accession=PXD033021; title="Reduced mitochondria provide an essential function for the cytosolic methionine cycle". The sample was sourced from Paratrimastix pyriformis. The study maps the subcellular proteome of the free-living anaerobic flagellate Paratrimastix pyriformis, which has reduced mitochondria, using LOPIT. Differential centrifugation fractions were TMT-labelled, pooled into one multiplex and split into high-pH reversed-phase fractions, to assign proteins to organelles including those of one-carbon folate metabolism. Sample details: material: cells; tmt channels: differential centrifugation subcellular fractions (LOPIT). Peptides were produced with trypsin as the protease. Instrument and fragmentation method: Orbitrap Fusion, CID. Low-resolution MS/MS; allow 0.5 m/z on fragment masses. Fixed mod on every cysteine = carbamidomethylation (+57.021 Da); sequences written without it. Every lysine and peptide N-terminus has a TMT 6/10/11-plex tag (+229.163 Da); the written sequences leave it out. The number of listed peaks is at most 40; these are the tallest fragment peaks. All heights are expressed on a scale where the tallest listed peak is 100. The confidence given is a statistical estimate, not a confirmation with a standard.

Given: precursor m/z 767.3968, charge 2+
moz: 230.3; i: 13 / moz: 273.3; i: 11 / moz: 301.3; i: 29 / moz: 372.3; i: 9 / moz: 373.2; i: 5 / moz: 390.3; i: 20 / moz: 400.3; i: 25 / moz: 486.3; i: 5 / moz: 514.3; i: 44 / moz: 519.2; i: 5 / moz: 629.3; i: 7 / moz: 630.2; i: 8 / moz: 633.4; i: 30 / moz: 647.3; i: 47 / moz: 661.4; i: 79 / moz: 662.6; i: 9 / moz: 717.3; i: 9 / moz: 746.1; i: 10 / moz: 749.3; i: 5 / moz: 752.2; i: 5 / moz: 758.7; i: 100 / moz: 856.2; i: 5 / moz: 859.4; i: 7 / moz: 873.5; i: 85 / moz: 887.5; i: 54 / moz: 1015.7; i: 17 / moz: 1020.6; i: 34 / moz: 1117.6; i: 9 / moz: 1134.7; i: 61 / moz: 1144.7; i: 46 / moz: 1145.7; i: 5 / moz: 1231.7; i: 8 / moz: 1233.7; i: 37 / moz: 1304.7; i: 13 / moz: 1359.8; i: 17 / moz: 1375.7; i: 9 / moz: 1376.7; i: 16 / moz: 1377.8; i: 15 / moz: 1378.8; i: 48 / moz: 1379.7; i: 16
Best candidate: AVNFPEQESQR
Conf.: confident, 99%
Modifications: only the fixed ones | Intensity explained: 82% | Source protein: Dynein heavy chain 17 (PAPYR_7802, A0ABQ8UEL3) | Location: 2821-2831 | Organism: Paratrimastix pyriformis | Observed mass: 1532.779 Da | Specificity: one end was not made by the enzyme | Stretches of unproven order: P5-E6
Peak identities:
390.3 y3 +SQR
519.2 y4 +E
647.3 y5 +Q
873.5 y7 +PE
1020.6 y8 +F
1134.7 y9 +N
1233.7 y10 +V
301.3 b1 +A
400.3 b2 +V
514.3 b3 +N
661.4 b4 +F
887.5 b6 +PE
1015.7 b7 +Q
1144.7 b8 +E
1231.7 b9 +S
1359.8 b10 +Q
629.3 y5-H2O
630.2 y5-NH3
1117.6 y9-NH3
273.3 a1
486.3 a3
633.4 a4
859.4 a6
372.3 a2 or y3-H2O
758.7 precursor-H2O²⁺
1145.7 b8 iso1